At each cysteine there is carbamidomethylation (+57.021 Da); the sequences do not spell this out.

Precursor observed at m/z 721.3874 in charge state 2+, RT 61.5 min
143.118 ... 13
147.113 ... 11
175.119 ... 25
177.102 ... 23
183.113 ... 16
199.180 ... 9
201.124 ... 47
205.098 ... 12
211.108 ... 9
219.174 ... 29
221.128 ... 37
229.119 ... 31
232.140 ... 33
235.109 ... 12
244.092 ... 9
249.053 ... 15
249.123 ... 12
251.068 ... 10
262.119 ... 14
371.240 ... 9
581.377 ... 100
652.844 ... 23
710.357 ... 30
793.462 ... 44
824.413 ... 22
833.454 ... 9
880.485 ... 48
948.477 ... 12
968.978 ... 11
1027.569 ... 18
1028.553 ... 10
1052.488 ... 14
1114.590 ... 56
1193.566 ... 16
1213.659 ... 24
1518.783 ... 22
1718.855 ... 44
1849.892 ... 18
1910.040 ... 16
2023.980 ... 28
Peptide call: EVVSFSPDPLPVR
Chance of being right: 0.99
Theoretical neutral mass: 1440.7613 Da | Bond coverage: 7 of 12 | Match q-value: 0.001 | Precursor neutral mass: 1440.760 Da | Order not shown by the fragments: E1-V2, S4-F5, P7-D8, P9-L10, P11-V12
What each peak is: y1 (175.119), a2 (201.124), b2-H2O (211.108), b2 (229.119), internal SF (235.109), y3 (371.240), y5 (581.377), y7 (793.462), y8 (880.485), y10 (1114.590), y11 (1213.659)

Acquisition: organism=Homo sapiens. Conditions of this sample: material: laser-microdissected glomeruli (FFPE kidney biopsy); clinical group: C3 glomerulonephritis. Digest: trypsin.